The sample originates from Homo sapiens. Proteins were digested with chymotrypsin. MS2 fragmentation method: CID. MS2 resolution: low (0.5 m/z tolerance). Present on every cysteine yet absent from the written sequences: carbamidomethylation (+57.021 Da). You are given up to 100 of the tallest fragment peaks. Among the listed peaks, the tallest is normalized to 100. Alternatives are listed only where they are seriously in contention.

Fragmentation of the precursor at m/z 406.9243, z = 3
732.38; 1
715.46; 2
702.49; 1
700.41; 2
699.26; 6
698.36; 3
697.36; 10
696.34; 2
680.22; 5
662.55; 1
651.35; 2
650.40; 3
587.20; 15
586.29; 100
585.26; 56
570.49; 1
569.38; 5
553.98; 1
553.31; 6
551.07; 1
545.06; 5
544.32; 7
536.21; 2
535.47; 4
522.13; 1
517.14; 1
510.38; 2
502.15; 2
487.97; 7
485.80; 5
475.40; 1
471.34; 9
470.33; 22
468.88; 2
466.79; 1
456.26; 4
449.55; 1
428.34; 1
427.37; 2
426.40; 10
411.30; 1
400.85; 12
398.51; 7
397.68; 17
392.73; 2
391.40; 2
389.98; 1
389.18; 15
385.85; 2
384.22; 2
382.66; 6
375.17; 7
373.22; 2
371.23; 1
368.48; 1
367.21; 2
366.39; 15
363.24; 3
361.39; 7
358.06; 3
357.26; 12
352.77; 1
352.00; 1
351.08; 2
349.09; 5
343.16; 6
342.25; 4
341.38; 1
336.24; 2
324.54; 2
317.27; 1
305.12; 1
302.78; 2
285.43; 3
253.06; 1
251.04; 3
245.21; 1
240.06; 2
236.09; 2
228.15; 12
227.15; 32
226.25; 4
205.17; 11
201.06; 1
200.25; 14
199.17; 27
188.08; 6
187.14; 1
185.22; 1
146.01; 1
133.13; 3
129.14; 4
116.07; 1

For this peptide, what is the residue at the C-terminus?
The residue is leucine or isoleucine (L/I).

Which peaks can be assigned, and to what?
470.33 (y4); 569.38 (y5); 285.43 (y5(2+)); 697.36 (y6); 426.40 (y8(2+)); 240.06 (b2); 650.40 (b6); 375.17 (b7(2+)); 487.97 (b9(2+)); 544.32 (b10(2+)); 227.15 (y2-H2O); 366.39 (b7-H2O(2+)); 471.34 (y4+i); 570.49 (y5+i); 698.36 (y6+i)

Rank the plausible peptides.
[-17.0265]-QQKPGKVPKLL (99%)

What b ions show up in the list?
b2, b6, b7, b9 and b10.

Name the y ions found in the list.
y4, y5, y6 and y8.

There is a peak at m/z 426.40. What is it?
That peak, m/z 426.40, is y8(2+): the last 8 residues (PGKVPKLL), charge 2+.